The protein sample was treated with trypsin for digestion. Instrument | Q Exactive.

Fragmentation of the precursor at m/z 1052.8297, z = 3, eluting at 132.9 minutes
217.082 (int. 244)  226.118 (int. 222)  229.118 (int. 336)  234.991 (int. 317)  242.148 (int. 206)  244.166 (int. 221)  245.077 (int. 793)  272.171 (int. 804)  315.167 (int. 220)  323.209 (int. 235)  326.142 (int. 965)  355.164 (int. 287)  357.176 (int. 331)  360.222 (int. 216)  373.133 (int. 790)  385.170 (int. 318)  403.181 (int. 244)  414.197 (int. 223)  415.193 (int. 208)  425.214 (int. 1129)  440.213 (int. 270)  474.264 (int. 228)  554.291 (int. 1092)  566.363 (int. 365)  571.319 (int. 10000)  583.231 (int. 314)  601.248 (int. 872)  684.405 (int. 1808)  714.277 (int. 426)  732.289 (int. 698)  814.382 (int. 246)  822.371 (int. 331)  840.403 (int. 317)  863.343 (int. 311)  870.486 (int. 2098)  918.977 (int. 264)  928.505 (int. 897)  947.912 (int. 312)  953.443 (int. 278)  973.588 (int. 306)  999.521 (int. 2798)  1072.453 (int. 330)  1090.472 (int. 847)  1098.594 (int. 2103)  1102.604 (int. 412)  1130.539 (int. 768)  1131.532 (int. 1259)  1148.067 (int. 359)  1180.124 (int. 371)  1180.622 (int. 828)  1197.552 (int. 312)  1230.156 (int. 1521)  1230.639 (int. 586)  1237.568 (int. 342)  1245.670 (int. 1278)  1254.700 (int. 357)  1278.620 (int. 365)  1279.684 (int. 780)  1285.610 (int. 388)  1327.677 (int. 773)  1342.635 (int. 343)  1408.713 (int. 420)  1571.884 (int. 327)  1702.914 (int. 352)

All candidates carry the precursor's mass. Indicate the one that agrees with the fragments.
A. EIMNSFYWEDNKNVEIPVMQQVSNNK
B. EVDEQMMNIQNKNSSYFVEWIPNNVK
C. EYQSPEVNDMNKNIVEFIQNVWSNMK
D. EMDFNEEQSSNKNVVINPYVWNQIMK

Selected: B, EVDEQMMNIQNKNSSYFVEWIPNNVK. Matching the b and y ions to the spectrum gives 0 for A, 16 for B, 0 for C and 0 for D.

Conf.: near certain, 99%
Interpreted peaks: 217.08 [DE-CO internal], 229.12 [b2], 242.15 [IQ internal], 245.08 [DE internal], 360.22 [y3], 373.13 [DEQ internal], 425.21 [PNNV internal], 474.26 [y4], 554.29 [y5-NH3], 571.32 [y5], 583.23 [b5-H2O], 601.25 [b5], 684.41 [y6], 714.28 [b6-H2O], 732.29 [b6], 822.37 [b14-H2O(2+)], 840.40 [y14-NH3(2+)], 863.34 [b7], 870.49 [y7], 947.91 [b16-NH3(2+)], 999.52 [y8], 1072.45 [b9-H2O], 1090.47 [b9], 1098.59 [y9], 1245.67 [y10], 1278.62 [y21(2+)], 1342.64 [y22(2+)], 1408.71 [y11]